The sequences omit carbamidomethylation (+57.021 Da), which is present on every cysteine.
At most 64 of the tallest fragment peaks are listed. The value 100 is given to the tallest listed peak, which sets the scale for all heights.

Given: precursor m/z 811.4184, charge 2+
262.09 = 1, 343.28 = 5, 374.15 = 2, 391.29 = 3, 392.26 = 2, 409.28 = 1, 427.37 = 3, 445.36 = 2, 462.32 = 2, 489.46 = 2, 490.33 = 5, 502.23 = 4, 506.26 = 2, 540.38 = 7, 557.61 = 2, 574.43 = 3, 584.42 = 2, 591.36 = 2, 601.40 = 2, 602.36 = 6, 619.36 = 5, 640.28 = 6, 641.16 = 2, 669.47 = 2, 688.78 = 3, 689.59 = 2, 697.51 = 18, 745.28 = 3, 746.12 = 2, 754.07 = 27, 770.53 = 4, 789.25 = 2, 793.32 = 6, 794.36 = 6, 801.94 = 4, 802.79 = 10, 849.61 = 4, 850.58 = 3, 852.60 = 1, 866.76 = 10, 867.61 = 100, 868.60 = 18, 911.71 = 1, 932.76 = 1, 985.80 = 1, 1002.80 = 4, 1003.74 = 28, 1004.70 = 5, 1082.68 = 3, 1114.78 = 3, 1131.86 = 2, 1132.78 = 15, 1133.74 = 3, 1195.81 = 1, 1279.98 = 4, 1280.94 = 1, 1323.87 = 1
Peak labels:
343.28 b3
427.37 y3
462.32 a4
490.33 b4
540.38 y4
601.40 b5-H2O
602.36 b5-NH3
619.36 b5
669.47 y5
697.51 y11²⁺
754.07 y12²⁺
770.53 y6
802.79 precursor-H2O²⁺
849.61 y7-H2O
852.60 b7
867.61 y7
868.60 y7 isotope
1003.74 y8
1004.70 y8 isotope
1082.68 b9
1114.78 y9-H2O
1132.78 y9
1133.74 y9 isotope
Best match: DLNFEK[+8.0142]PTEIQNR[+10.0083]
Assignment confidence: 0.99
Modified residues: a heavy SILAC label on K6 and a heavy SILAC label on R13 | Formula: C57[13C]12H110N14[15N]6O24 | Calculated monoisotopic mass: 1620.8227 Da | Error: -0.2 ppm | Bond coverage: 10 of 12 | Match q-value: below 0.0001 | Protein match: DEAD-box ATP-dependent RNA helicase CshB (cshB, A0A0H3KGR0) | Protein positions: 21-33 | Protein's organism: Staphylococcus aureus | Measured neutral mass: 1620.822 Da | Stretches of unproven order: Q11-R13

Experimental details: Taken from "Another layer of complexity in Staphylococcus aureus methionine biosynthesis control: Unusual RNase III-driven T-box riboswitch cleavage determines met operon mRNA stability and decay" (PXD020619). Sample from Staphylococcus aureus subsp. aureus str. Newman. Experimental condition: strain: Newman; material: cells; medium: chemically defined medium without methionine; treatment: methionine addition after methionine deprivation; dose: 10 mM methionine. Protein digestion was performed with trypsin. Fragments were measured at unit resolution, so match them within 0.5 m/z.